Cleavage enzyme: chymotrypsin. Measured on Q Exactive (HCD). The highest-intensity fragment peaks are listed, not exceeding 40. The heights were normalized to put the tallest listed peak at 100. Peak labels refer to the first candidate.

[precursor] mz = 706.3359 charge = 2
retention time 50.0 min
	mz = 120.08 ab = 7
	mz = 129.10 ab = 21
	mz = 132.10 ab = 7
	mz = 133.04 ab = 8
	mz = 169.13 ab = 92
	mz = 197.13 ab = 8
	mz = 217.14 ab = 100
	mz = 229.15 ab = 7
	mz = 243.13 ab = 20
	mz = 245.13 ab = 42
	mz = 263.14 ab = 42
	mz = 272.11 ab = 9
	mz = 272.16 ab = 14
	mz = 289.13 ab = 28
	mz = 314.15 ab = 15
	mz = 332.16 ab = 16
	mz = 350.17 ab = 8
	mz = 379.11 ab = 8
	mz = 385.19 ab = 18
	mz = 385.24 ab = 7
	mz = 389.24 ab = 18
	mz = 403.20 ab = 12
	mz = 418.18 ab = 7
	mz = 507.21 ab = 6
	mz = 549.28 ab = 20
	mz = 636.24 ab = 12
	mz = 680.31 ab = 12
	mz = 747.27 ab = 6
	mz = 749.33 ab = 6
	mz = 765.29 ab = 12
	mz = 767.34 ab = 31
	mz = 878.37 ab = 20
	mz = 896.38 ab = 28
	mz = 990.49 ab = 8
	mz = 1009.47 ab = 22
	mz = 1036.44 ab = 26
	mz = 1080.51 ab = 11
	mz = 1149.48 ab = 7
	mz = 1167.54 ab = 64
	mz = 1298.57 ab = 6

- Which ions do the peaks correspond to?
  y(1) = 132.10 | immonium C(cam) = 133.04 | a(2) = 217.14 | y(2)-H2O = 243.13 | b(2) = 245.13 | int. SAL = 272.16 | int. C[+57.0215]K = 289.13 | b(3)-H2O = 314.15 | b(3) = 332.16 | int. SMC[+57.0215] = 379.11 | b(4)-H2O = 385.19 | y(3) = 389.24 | b(4) = 403.20 | int. C[+57.0215]KE = 418.18 | int. SMC[+57.0215]K = 507.21 | y(5) = 680.31 | y(6)-H2O = 749.33 | y(6) = 767.34 | y(7)-H2O = 878.37 | y(7) = 896.38 | y(8) = 1009.47 | y(9) = 1080.51 | y(10) = 1167.54 | y(11) = 1298.57

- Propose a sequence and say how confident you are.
  LMSALESMC[+57.0215]KEL [99%]

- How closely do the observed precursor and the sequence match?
  m/z (calc) = 706.3351; error = +1.1 ppm.

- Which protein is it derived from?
  General transcription factor II-I (GTF2I, P78347), residues 26 to 37.